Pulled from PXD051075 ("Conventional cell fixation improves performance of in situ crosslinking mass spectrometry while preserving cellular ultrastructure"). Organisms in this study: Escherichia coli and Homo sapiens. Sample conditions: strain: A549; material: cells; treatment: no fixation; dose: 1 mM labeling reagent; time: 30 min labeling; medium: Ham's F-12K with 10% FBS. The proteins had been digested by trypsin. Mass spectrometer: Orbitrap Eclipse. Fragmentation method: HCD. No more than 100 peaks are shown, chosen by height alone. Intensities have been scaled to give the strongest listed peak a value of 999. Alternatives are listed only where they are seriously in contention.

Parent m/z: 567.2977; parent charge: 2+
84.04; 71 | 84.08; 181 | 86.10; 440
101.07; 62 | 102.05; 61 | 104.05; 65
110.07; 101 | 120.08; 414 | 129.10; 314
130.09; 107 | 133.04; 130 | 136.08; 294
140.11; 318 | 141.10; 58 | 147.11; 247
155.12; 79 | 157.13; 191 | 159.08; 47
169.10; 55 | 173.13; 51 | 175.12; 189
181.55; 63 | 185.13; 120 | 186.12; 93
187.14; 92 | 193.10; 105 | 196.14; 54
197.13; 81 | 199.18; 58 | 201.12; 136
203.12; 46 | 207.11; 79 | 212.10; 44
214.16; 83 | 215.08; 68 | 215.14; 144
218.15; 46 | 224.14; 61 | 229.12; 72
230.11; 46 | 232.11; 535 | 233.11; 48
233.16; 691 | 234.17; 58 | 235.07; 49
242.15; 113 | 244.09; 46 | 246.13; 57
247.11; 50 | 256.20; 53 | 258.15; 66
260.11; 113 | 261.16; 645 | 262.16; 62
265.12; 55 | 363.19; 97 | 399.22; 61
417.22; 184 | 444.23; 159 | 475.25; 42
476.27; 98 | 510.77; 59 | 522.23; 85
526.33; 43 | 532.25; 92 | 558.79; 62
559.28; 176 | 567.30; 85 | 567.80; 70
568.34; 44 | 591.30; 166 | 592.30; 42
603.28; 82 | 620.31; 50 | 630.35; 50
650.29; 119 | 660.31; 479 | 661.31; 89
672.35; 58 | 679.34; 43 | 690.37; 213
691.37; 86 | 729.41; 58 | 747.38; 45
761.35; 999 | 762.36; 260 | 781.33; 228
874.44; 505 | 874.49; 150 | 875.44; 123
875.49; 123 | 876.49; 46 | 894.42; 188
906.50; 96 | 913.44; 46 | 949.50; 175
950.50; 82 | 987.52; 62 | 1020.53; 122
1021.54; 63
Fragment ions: E-H2O immonium (84.04), K-NH3 immonium (84.08), L/I immonium (86.10), E immonium (102.05), y1-H2O+ (129.10), y1-NH3+ (130.09), a1+ (133.04), y1+ (147.11), a2+ (232.11), a2+ M+1 (233.11), y2-H2O+ (258.15), b2+ (260.11), y3+ (363.19), int K(prop)VD (399.22), b3+ (444.23), y4+ (476.27), precursor++ (567.30), precursor++ M+1 (567.80), y5+ (591.30), y5+ M+1 (592.30), y6-H2O+ (672.35), y6+ (690.37), y6+ M+1 (691.37), y7+ (874.49), y7+ M+1 (875.49), y7+ M+2 (876.49)
ID: C(cam)VK(prop)VDLSEK (more likely than not)
Measured neutral mass: 1132.581 Da